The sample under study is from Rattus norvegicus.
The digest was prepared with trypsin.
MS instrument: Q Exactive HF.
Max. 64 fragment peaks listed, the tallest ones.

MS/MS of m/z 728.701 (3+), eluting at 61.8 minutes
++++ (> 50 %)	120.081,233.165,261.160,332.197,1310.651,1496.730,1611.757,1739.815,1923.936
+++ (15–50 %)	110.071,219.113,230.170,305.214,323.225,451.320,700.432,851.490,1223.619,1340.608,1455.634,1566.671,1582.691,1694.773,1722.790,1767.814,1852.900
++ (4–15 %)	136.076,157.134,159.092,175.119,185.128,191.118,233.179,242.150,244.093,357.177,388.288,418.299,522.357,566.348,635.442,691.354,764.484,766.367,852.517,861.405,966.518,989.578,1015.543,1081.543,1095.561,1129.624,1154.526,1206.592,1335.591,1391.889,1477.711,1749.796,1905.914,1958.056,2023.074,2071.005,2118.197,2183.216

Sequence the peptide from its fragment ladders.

Neutral precursor mass: 2183.081 Da, from m/z 728.701 at charge 3+.

Start at 19.018 (water plus a proton) and follow the y series from the C-terminus:
y1 451.320: +432.302 = K(+304.21)
y2 566.348: +115.028 = D
y4 851.490: +285.142 = a gap that fits E + R, or V + W (order open)
y5 966.518: +115.028 = D
y6 1095.561: +129.043 = E
y7 1223.619: +128.058 = Q
y8 1310.651: +87.032 = S
y9 1496.730: +186.079 = W
y10 1611.757: +115.027 = D
y11 1739.815: +128.058 = Q
y12 1852.900: +113.085 = L/I
y13 1923.936: +71.036 = A
y14 2071.005: +147.069 = F
Step from the final y ion to the whole peptide (MH+): 113.08 = L/I

b ions: N-terminus first, starting mass one proton (1.007):
b2 261.160: +260.153 = a gap that fits F + L/I (order open)
b3 332.197: +71.037 = A

Reading, N- to C-terminus: LFALQDWSQED[285.142]DK(tmtpro) (unresolved stretches are given as masses). L = Leu or Ile.

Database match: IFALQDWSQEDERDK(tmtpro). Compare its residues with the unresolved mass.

285.142 Da is ER, whose residues add up to 285.144.
The peptide's calculated mass is 2183.082 Da.

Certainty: 0.99
Labelled peaks: 1611.757 = y10, 1496.730 = y9, 261.160 = b2, 233.165 = a2, 1739.815 = y11, 120.081 = imm. F, 1923.936 = y13, 332.197 = b3, 1310.651 = y8, 1852.900 = y12, 1722.790 = y11-NH3, 451.320 = y1, 851.490 = y4, 305.214 = intact tag, 1223.619 = y7, 219.113 = internal-FA, 157.134 = internal-AL-CO, 2071.005 = y14, 1095.561 = y6, 861.405 = y11-H2O 2+, 966.518 = y5, 1905.914 = y13-H2O, 244.093 = internal-QD, 159.092 = imm. W, 242.150 = internal-LQ, 191.118 = internal-FA-CO, 185.128 = internal-AL, 566.348 = y2, 357.177 = internal-LQD, 1206.592 = y7-NH3